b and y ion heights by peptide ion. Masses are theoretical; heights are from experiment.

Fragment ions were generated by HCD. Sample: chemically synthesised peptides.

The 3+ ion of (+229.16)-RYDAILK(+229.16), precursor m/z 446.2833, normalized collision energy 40
193.639;12 = b1^2
275.171;2 = b2^2
332.684;100 = b3^2
368.203;14 = b4^2
376.276;36 = y1
386.271;5 = b1
424.745;6 = b5^2
481.287;2 = b6^2
489.360;39 = y2
549.335;2 = b2
602.444;6 = y3
664.362;16 = b3
673.481;9 = y4
735.399;11 = b4
788.508;1 = y5
848.483;6 = b5
951.571;1 = y6
961.567;2 = b6

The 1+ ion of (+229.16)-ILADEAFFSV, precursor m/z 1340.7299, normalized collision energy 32
205.118;1 = y2
343.254;55 = b1
456.338;51 = b2
527.375;31 = b3
642.402;100 = b4
771.445;85 = b5
842.482;98 = b6
989.551;69 = b7
1136.619;27 = b8
1223.651;11 = b9

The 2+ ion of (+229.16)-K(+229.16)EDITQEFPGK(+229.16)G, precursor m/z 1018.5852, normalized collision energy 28
433.297;6 = y2
490.319;3 = y3
587.371;100 = y4
651.869;9 = b7^2
716.471;14 = b2
725.403;12 = b8^2
734.440;39 = y5
773.930;2 = b9^2
831.498;59 = b3
863.482;10 = y6
944.582;14 = b4
981.069;69 = b11^2
991.541;10 = y7
1045.629;9 = b5
1092.589;11 = y8
1173.688;10 = b6
1205.673;27 = y9
1302.731;31 = b7
1320.700;6 = y10
1449.799;34 = b8

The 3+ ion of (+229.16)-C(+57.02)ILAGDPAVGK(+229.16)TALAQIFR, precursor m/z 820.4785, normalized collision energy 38
175.119;10 = y1
322.187;2 = y2
390.201;20 = b1
435.271;2 = y3
503.285;13 = b2
563.330;2 = y4
616.369;14 = b3
634.367;4 = y5
638.901;2 = y9^2
667.411;9 = y10^2
687.406;9 = b4
716.945;6 = y11^2
744.428;3 = b5
752.464;2 = y12^2
770.950;3 = b11^2
800.990;100 = y13^2
818.488;3 = y7
821.474;5 = b12^2
856.992;3 = b13^2
859.455;52 = b6
887.015;4 = y15^2
913.534;3 = b14^2
919.536;5 = y8
922.533;5 = y16^2
949.053;4 = b15^2
979.075;4 = y17^2
1013.082;4 = b16^2
1027.544;3 = b8
1035.617;2 = y18^2
1143.158;2 = b18^2
1333.815;4 = y10
1600.974;2 = y13

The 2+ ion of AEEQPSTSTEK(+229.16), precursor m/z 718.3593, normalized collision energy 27
201.087;23 = b2
330.130;19 = b3
376.276;6 = y1
458.188;27 = b4
489.769;35 = y7^2
505.318;7 = y2
553.798;10 = y8^2
606.366;12 = y3
618.319;4 = y9^2
693.398;16 = y4
743.321;4 = b7
794.446;6 = y5
881.478;7 = y6
978.531;100 = y7

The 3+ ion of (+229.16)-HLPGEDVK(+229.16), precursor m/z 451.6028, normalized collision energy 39
184.118;4 = b1^2
240.660;3 = b2^2
289.187;3 = b3^2
317.697;6 = b4^2
367.229;100 = b1
376.276;83 = y1
382.219;3 = b5^2
437.248;10 = y6^2
439.732;6 = b6^2
475.344;38 = y2
480.313;68 = b2
590.371;23 = y3
634.387;6 = b4
719.414;8 = y4
763.430;2 = b5
776.435;24 = y5
873.488;2 = y6
878.457;5 = b6

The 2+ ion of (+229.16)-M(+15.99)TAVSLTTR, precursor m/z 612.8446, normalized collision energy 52
175.119;100 = y1
276.167;22 = y2
377.206;12 = b1
478.253;7 = b2
490.298;9 = y4
549.290;9 = b3
577.330;8 = y5
648.359;4 = b4
676.399;3 = y6
735.391;2 = b5
747.436;59 = y7
848.475;9 = b6

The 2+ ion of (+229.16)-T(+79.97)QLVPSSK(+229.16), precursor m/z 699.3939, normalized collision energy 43
324.200;1 = y4^2
376.276;14 = y1
411.184;8 = b1
463.308;14 = y2
539.243;3 = b2
550.340;9 = y3
647.393;100 = y4
652.327;6 = b3
746.461;12 = y5
751.395;2 = b4
859.545;3 = y6
987.604;1 = y7

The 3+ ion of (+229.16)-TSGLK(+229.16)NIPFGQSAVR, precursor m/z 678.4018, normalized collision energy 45
175.119;89 = y1
274.187;8 = y2
331.218;25 = b1
345.224;8 = y3
418.250;18 = b2
432.257;12 = y4
473.310;41 = b5^2
475.271;43 = b3
530.332;100 = b6^2
586.874;34 = b7^2
588.355;28 = b4
617.337;20 = y6
635.400;3 = b8^2
708.934;5 = b9^2
723.425;2 = y11^2
737.445;5 = b10^2
764.405;19 = y7
861.458;89 = y8
945.613;4 = b5
974.542;14 = y9
1059.656;12 = b6
1088.585;14 = y10
1172.740;3 = b7
1445.843;1 = y11

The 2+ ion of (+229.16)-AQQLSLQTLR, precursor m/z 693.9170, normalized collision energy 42
175.119;100 = y1
288.203;18 = y2
301.207;60 = b1
389.251;11 = y3
429.266;46 = b2
517.309;7 = y4
557.324;58 = b3
630.393;5 = y5
670.409;25 = b4
717.425;10 = y6
757.441;39 = b5
830.509;8 = y7
870.525;12 = b6
958.568;6 = y8
998.583;7 = b7
1086.627;8 = y9
1099.631;2 = b8

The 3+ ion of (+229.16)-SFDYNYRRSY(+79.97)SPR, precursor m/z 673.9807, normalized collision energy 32
175.119;17 = y1
272.172;14 = y2
317.202;7 = b1
359.204;2 = y3
423.187;7 = y6^2
464.271;2 = b2
501.237;2 = y7^2
579.298;74 = b3
582.769;5 = y8^2
588.288;6 = b7^2
602.233;3 = y4
639.791;3 = y9^2
666.338;7 = b8^2
689.265;9 = y5
721.322;100 = y10^2
742.361;2 = b4
778.836;3 = y11^2
831.369;3 = b10^2
845.367;3 = y6
852.370;6 = y12^2
856.404;4 = b5
874.885;8 = b11^2
923.412;12 = b12^2